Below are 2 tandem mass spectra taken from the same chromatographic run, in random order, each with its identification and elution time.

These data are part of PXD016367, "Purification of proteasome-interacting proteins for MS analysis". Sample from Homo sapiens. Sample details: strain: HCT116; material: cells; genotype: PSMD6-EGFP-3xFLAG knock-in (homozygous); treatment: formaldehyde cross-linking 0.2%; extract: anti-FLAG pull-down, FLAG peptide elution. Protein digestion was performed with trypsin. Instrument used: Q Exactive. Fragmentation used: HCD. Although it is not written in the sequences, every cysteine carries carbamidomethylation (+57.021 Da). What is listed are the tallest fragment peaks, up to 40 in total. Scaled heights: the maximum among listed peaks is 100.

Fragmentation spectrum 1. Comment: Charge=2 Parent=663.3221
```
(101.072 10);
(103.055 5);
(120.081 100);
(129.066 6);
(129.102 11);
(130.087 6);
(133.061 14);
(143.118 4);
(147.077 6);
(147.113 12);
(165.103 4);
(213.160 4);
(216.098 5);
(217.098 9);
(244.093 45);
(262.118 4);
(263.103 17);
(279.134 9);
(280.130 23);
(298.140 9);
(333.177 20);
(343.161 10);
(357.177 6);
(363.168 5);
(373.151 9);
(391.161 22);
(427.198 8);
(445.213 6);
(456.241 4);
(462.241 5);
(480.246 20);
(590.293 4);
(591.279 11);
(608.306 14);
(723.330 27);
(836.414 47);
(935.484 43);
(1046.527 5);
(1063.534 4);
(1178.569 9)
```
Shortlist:
#1 FN[+0.9840]QVLDQFGEK: firm, 99%
Peak assignments:
120.081	F immonium
836.414	y7
244.093	internal-N[+0.9840]Q
935.484	y8
723.330	y6
391.161	b3
333.177	y3
480.246	y4
263.103	b2
608.306	y5
147.113	y1
591.279	y5-NH3
129.102	y1-H2O
101.072	Q immonium
343.161	internal-N[+0.9840]QV
373.151	b3-H2O
1178.569	y10
357.177	internal-LDQ
130.087	y1-NH3
216.098	internal-N[+0.9840]Q-CO
363.168	a3
590.293	y5-H2O
213.160	internal-VL
1063.534	y9
Recorded at 77.3 min

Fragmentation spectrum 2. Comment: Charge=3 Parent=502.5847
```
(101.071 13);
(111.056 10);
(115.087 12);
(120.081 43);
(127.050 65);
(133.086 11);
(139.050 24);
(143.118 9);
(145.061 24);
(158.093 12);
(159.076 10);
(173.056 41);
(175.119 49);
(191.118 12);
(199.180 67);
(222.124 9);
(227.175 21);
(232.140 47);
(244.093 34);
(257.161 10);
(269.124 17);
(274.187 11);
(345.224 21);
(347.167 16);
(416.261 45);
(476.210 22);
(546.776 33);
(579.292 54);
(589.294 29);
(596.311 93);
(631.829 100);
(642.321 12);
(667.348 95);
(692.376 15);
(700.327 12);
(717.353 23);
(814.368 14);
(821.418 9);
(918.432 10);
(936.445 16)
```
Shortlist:
#1 GDAAVRDELM[+31.9898]AAVR: good, 90%
Peak assignments:
631.829	y11++
667.348	y12++
596.311	y10++
579.292	y5
175.119	y1
416.261	y4
173.056	b2
244.093	b3
546.776	y9++
145.061	a2
345.224	y3
936.445	y8
692.376	y6
814.368	b8
158.093	y1-NH3
274.187	y2
257.161	y2-NH3
918.432	y8-H2O
821.418	y7
Recorded at 68.8 min